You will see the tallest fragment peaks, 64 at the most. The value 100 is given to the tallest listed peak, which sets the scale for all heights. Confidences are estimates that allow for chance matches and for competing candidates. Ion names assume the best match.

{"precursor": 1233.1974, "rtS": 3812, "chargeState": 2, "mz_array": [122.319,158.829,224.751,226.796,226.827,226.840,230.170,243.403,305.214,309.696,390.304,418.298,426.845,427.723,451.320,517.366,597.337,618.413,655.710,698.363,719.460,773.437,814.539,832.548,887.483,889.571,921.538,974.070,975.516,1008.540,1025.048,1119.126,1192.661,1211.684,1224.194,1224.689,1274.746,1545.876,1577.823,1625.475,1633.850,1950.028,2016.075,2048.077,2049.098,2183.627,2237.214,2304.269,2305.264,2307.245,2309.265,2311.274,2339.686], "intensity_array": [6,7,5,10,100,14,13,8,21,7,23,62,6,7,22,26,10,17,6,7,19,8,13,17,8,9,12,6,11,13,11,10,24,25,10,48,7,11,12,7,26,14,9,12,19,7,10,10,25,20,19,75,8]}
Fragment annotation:
451.32  y1
921.54  y5
1192.66  y7
1633.85  y12
2048.08  y16
418.30  b1
517.37  b2
618.41  b3
719.46  b4
832.55  b5
889.57  b6
814.54  b5-H2O
390.30  a1
1224.19  parent-H2O++
1224.69  parent-NH3++
305.21  cleaved tag
Top hit: [TMTpro]-IVTTLGPATDRDNNLEK[TMTpro]
Estimated confidence: almost certain
PTMs: a TMTpro tag on the N-terminus and a TMTpro tag on K17 | Elemental formula: C94[13C]14H183N25[15N]4O35 | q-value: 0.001 | Neutral mass: 2464.380 Da | Residues whose order the peaks leave open: P7-D10, R11-D12, N13-E16

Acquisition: Enzyme: trypsin. The peptides were measured on Orbitrap Fusion Lumos.